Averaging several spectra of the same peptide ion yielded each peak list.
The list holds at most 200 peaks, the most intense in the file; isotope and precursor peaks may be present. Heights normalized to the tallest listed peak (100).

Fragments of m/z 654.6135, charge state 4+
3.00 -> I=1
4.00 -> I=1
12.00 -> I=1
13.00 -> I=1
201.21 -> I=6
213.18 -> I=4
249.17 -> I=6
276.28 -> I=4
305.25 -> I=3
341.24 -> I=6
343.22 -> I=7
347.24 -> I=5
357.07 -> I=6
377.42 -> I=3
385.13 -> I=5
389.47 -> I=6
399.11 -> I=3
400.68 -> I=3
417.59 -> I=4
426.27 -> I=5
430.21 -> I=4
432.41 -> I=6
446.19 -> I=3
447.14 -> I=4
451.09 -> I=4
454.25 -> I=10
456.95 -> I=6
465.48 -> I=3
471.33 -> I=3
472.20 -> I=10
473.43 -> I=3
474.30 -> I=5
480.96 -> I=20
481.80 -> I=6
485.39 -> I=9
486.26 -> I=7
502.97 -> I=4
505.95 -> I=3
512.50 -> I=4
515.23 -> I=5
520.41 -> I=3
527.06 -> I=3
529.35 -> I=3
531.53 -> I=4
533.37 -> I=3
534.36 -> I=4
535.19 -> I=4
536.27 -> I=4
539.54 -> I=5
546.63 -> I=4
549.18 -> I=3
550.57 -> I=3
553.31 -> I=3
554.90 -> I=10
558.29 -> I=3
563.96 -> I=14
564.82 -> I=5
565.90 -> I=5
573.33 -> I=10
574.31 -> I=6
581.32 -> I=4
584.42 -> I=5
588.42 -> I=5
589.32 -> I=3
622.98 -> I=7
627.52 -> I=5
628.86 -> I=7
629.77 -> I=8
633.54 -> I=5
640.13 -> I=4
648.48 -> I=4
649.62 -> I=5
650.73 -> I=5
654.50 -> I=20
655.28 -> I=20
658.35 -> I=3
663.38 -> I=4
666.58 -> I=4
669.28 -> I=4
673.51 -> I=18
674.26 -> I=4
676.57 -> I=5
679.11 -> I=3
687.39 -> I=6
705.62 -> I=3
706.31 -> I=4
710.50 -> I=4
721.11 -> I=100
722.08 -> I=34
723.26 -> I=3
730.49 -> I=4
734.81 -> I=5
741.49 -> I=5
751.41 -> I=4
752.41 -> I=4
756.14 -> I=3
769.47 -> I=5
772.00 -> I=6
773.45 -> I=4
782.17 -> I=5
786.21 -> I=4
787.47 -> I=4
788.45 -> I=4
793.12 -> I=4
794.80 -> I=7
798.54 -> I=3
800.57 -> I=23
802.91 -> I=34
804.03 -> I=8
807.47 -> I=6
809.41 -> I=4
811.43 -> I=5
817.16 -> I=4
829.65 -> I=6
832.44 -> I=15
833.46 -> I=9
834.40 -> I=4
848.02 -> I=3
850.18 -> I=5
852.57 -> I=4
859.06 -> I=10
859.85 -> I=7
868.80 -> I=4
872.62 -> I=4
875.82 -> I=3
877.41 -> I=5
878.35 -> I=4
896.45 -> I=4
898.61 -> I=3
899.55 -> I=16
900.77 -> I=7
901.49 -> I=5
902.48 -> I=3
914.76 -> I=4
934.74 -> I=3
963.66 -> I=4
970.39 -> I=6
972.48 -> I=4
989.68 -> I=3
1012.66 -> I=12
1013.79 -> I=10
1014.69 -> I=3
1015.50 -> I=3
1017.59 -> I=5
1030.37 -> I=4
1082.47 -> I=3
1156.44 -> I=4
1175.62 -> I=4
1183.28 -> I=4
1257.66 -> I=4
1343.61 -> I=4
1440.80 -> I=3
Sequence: VKLPAGDL[Label:13C(6)]VLYPSSSLHC[Carbamidomethyl]VTPVTR
Conf.: 99%
Modifications: a heavy SILAC label on L8 and carbamidomethylation on C18
Theoretical neutral mass: 2614.4248 Da
Intensity explained: 26%
Bonds covered: 9 of 23
From protein: PKHD-type hydroxylase YbiX (ybiX, P75779)
Position in protein: 142-165
Taxon: Escherichia coli
Residues whose order the peaks leave open: V1-L8, S13-L16, C18-V19, P21-R24
Assigned peaks: y4 (472.20), y5 (573.33), y7 (832.44), y8^2 (485.39), y12 (1343.61), y13 (1440.80), y13^2 (721.11), y13^3 (480.96), y15^2 (859.06), b8 (800.57), b9 (899.55), b10 (1012.66), b11 (1175.62), y4-18 (454.25), y7 13C (833.46)

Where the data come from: The sample was taken from Escherichia coli. Fragmentation mode: HCD. The fragment scans are low resolution (about ±0.5 m/z).